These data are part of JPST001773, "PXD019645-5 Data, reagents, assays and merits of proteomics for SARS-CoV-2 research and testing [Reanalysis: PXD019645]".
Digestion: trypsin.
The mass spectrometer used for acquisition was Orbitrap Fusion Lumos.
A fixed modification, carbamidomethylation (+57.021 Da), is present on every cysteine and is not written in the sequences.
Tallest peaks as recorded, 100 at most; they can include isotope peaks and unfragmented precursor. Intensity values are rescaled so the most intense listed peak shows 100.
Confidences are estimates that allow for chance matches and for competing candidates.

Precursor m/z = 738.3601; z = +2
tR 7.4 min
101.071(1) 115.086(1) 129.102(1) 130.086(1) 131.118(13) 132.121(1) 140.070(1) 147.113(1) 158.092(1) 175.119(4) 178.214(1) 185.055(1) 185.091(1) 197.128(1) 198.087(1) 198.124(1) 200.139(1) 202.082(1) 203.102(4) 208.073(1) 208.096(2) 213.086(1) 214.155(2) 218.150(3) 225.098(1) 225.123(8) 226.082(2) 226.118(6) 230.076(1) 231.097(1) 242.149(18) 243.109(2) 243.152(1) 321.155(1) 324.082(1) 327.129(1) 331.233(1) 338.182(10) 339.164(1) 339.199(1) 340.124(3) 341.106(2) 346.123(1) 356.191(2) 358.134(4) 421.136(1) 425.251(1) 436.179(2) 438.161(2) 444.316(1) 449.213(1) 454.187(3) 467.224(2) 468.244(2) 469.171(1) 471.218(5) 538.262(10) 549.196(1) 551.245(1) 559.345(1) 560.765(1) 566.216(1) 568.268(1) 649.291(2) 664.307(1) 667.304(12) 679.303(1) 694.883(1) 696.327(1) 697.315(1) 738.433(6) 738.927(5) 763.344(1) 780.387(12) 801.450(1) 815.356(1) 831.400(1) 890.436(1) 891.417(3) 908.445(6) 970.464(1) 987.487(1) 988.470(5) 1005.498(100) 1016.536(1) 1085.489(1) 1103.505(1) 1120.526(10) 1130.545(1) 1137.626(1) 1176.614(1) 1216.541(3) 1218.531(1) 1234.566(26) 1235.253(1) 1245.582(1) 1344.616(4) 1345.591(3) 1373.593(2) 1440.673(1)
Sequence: LQNDPQLEAEYR
Match confidence: confident
Chemical formula: C63H98N18O23; Monoisotopic mass: 1474.7052 Da; Mass error: +0.3 ppm; Bonds covered: 10 of 11
Assigned peaks:
ion	m/z
y8	1005.50
y10	1234.57
b2	242.15
y6	780.39
y5	667.30
y4	538.26
y2	338.18
y9	1120.53
b2-NH3	225.12
int PQ	226.12
y7	908.45
b4	471.22
y8-NH3	988.47
y11-H2O	1344.62
int QND	358.13
y1	175.12
y11-NH3	1345.59
y7-NH3	891.42
int QN	243.11
y3	467.22
b3	356.19
y5-H2O	649.29
int PQLE	468.24
a2	214.16
b2 iso1	243.15
int PQL	339.20
int ND	230.08
y2-NH3	321.16
Imm-Q	101.07
b6-NH3	679.30
b5	568.27
int DP-CO	185.09
int PQ-CO	198.12
b3-NH3	339.16
y8-H2O	987.49
y7-H2O	890.44
int ND-CO	202.08
int DP	213.09
y3-H2O	449.21
y9-NH3	1103.51
b5-NH3	551.25
int NDP	327.13
y1-NH3	158.09
y9^2+	560.77
b6	696.33